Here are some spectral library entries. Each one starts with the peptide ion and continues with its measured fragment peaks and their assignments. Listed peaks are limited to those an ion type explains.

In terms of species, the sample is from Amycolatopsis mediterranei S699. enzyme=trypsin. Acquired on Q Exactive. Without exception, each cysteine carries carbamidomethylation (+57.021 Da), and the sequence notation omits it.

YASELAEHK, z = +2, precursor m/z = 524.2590
84.081	41	immonium K-NH3
86.097	52	immonium L/I
110.072	119	immonium H
129.102	41	y1-H2O
130.086	29	y1-NH3
136.076	999	immonium Y
147.112	53	y1
189.087	47	internal-SE-CO
207.113	698	a2
217.082	66	internal-SE
235.107	288	b2
266.161	105	y2-H2O
267.109	23	internal-EH
284.171	226	y2
304.129	27	b3-H2O
322.140	48	b3
330.166	27	internal-SEL
338.146	22	internal-AEH
395.204	47	y3-H2O
398.205	22	y7-H2O++
401.202	12	internal-ASEL
407.208	35	y7++
413.214	58	y3
433.724	11	y8-H2O++
442.728	29	y8++
466.241	10	y4-H2O
484.250	133	y4
515.252	23	precursor-H2O++
579.321	20	y5-H2O
597.335	156	y5
708.360	21	y6-H2O
726.378	61	y6
795.398	62	y7-H2O
813.409	434	y7
866.428	32	y8-H2O
884.447	140	y8
ID confidence: 99%

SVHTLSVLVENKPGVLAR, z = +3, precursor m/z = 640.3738
155.081	20	internal-PG
159.113	157	a2
173.129	23	internal-LS-CO
175.119	124	y1
185.164	56	internal-VL-CO
187.108	53	b2
187.144	33	internal-TL-CO
201.124	20	internal-LS
213.159	25	internal-VL
215.139	55	internal-TL
239.114	89	internal-HT
243.145	77	internal-NK
254.148	31	internal-PGV
306.155	122	b3-H2O
306.695	33	y6++
324.166	130	b3
370.744	21	y7++
407.199	45	b4-H2O
425.215	64	b4
427.763	19	y8++
515.328	84	y5
520.287	88	b5-H2O
538.298	75	b5
541.817	23	y10++
578.338	33	y16+++
595.364	20	y6-NH3
598.363	21	y11++
598.859	29	y11++ M+1
607.321	64	b6-H2O
612.383	999	y6
625.328	20	b6
691.412	20	y13++
691.912	32	y13++ M+1
706.385	129	b7-H2O
724.397	77	b7
740.472	57	y7
747.946	19	y14++
798.480	23	y15++
819.472	19	b8-H2O
837.482	99	b8
854.512	87	y8
936.556	19	b9
966.544	27	y9-NH3
983.568	106	y9
1082.622	53	y10
1083.628	70	y10 M+1
1195.693	21	y11
ID confidence: 99%

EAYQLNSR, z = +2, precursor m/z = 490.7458
84.045	110	immonium E-H2O
86.097	338	immonium L/I
101.071	86	immonium Q
102.055	112	a1
112.087	14	immonium R-NH3
136.076	605	immonium Y
158.092	41	y1-NH3
173.092	145	a2
175.119	223	y1
183.076	63	b2-H2O
201.087	110	b2
244.138	14	y2-H2O
245.125	51	y2-NH3
262.150	999	y2
292.128	143	internal-YQ
300.166	53	y5-H2O++
346.136	38	b3-H2O
359.165	20	y3-NH3
363.165	45	internal-AYQ
376.194	184	y3
390.699	13	y6++
474.197	17	b4-H2O
600.310	167	y5-NH3
617.336	237	y5
780.399	136	y6
851.433	17	y7
ID confidence: 99%

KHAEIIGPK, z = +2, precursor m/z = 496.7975
70.066	102	immonium P
84.081	516	immonium K-NH3
86.097	127	immonium L/I
101.108	33	a1
110.071	308	immonium H
129.102	339	y1-H2O
130.086	19	y1-NH3
147.113	28	y1
209.103	83	internal-HA
226.155	25	y2-H2O
244.165	129	y2
249.133	29	b2-NH3
266.160	75	b2
301.187	213	y3
338.146	22	internal-HAE
414.268	54	y4
423.744	23	b8++
424.234	20	y8-NH3++
432.749	999	y8++
451.230	68	internal-HAEI
487.785	25	precursor-H2O++
488.284	101	precursor-NH3++
527.351	35	y5
656.394	140	y6
727.433	567	y7
749.430	22	b7
864.495	262	y8
ID confidence: 99%

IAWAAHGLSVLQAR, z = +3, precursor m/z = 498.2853
110.071	315	immonium H
157.133	503	a2
159.091	280	immonium W
175.119	114	y1
181.108	37	internal-AH-CO
185.129	341	b2
195.088	40	internal-HG
209.103	104	internal-AH
230.129	35	internal-AW-CO
246.157	31	y2
258.123	208	internal-AW
280.140	29	internal-AAH
329.159	108	internal-AWA
374.213	128	y3
487.299	230	y4
490.784	667	y9++
526.304	152	y10++
561.823	243	y11++
586.362	101	y5
646.345	111	y12-NH3++
654.861	409	y12++
673.399	344	y6
690.380	326	y13++
707.356	34	b7
786.475	196	y7
843.503	999	y8
980.563	297	y9
1122.632	45	y11
ID confidence: 99%